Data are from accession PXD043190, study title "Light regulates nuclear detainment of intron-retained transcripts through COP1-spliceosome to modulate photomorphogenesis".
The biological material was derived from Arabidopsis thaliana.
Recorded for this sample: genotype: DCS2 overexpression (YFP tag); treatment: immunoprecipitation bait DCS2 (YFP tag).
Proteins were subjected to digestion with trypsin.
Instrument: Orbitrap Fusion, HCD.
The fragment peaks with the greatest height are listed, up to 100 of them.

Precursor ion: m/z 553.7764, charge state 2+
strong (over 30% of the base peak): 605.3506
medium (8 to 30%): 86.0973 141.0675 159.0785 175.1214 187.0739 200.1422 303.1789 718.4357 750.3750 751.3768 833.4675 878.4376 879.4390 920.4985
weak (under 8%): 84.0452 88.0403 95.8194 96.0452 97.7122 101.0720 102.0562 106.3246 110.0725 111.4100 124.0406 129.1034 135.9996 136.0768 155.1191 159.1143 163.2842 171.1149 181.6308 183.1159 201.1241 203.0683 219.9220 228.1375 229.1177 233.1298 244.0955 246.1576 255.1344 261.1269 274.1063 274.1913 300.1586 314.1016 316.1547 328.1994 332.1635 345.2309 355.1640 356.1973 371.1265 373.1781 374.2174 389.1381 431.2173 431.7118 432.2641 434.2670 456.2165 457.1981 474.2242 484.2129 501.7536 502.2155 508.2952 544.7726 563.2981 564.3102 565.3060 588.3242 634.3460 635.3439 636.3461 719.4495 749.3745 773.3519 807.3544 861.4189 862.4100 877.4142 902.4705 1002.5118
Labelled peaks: 175.12 y1; 274.19 y2; 345.23 y3; 508.30 y4; 605.35 y5; 303.18 y5(2+); 718.44 y6; 833.47 y7; 920.50 y8; 187.07 b2; 274.11 b3; 389.14 b4; 328.20 y3-17; 588.32 y5-17; 371.13 b4-18; 484.21 b5-18; 159.08 a2; 171.11 AV internal; 203.07 SD internal; 233.13 PY-28 internal; 261.13 PY internal; 316.15 SDL internal; 332.16 PYA internal; 84.05 imm(E-18); 86.10 imm(L/I); 88.04 imm(D); 102.06 imm(E); 136.08 imm(Y)
Call: GESDLPYAVR
Certainty: 99%
Modifications: none
Chemical formula: C48H75N13O17
Monoisotopic mass: 1105.5404 Da
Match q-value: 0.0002
Precursor neutral mass: 1105.538 Da
Cleavage: one end was not made by the enzyme
Residues whose order the peaks leave open: G1-E2